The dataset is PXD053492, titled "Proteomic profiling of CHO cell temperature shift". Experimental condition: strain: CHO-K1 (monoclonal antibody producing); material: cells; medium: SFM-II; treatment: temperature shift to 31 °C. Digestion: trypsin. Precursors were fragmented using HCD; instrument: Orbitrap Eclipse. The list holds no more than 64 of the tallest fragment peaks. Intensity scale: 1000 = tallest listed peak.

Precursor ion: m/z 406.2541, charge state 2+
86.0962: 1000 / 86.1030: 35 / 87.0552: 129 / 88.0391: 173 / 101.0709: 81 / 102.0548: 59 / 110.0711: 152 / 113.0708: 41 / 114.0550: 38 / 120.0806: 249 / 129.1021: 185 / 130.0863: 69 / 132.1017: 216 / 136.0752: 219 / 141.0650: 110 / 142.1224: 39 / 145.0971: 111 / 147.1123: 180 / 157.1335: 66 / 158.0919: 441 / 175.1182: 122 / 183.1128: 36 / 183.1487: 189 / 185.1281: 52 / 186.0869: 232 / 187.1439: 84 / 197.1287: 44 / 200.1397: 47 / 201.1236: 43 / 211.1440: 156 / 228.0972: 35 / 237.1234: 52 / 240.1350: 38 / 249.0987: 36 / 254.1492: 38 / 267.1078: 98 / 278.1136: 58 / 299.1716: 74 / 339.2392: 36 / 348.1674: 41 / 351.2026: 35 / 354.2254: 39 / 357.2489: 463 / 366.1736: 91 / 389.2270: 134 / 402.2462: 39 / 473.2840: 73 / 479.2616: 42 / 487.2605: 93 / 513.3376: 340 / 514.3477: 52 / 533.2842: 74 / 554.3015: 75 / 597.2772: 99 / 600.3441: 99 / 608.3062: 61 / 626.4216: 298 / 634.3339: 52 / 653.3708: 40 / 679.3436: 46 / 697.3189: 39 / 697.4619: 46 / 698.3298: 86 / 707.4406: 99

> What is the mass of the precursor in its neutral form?
That works out to 810.494 Da: (m/z − 1.00728) × 2.

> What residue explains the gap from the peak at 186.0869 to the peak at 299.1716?
They sit 113.0847 apart, and that matches leucine or isoleucine (L/I) (residue mass 113.0841).

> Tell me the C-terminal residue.
It is lysine (K).

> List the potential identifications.
NALGVPIK
Estimated confidence: 0.99
Could also be: none

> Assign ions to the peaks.
y1 at 147.1123; y3 at 357.2489; y5 at 513.3376; y6 at 626.4216; y7 at 697.4619; b2 at 186.0869; b3 at 299.1716; y1-H2O at 129.1021; y1-NH3 at 130.0863; y3-H2O at 339.2392; a1 at 87.0552; a2 at 158.0919; internal AL-CO at 157.1335; internal PI-CO at 183.1487; internal AL at 185.1281; internal VP at 197.1287; internal PI at 211.1440; internal GVP at 254.1492; immonium L/I at 86.0962

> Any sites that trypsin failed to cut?
No.

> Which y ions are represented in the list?
y1, y3, y5, y6 and y7.

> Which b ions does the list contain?
b2 and b3.